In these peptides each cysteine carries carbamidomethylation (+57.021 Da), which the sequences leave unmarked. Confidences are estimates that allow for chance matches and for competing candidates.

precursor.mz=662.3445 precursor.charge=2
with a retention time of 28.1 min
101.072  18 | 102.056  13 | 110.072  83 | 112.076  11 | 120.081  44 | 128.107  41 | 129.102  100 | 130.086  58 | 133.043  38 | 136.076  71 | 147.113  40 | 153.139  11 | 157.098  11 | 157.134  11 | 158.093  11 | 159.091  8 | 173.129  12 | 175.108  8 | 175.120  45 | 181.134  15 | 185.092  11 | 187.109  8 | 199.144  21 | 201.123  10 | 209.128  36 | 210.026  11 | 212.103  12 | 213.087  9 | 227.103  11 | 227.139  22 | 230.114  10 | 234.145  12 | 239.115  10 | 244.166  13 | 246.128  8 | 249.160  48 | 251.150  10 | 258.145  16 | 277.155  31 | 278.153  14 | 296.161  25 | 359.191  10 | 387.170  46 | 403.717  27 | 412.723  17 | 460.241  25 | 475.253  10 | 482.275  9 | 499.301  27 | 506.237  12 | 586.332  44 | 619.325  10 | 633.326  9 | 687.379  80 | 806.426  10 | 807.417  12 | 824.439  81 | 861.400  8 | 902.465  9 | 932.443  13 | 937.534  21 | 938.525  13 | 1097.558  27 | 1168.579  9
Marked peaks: 175.12 y1; 499.30 y4; 586.33 y5; 687.38 y6; 824.44 y7; 412.72 y7++; 937.53 y8; 1097.56 y9; 1168.58 y10; 227.14 b2; 387.17 b3; 158.09 y1-NH3; 482.28 y4-NH3; 806.43 y7-H2O; 807.42 y7-NH3; 403.72 y7-H2O++; 209.13 b2-H2O; 128.11 a1; 199.14 a2; 157.10 internal-SP-CO; 185.09 internal-SP; 239.12 internal-HT; 251.15 internal-IH; 110.07 H immonium; 133.04 C(cam) immonium
Candidate: [Acetyl]-LACIHTSPLNR
Estimated confidence: very strong, 99%
Molecular formula: C56H94N18O17S
Calculated monoisotopic mass: 1322.6765 Da
Explained intensity: 49%
Cleavages seen: 8 of 10
From protein: Sperm acrosome membrane-associated protein 1 (SPACA1, Q9HBV2)
Organism: Homo sapiens
Order not fixed by the main ion series: P8-N10

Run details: The sample was taken from Homo sapiens. Sample conditions: material: ejaculated spermatozoa. enzyme=trypsin. Fragmented using HCD.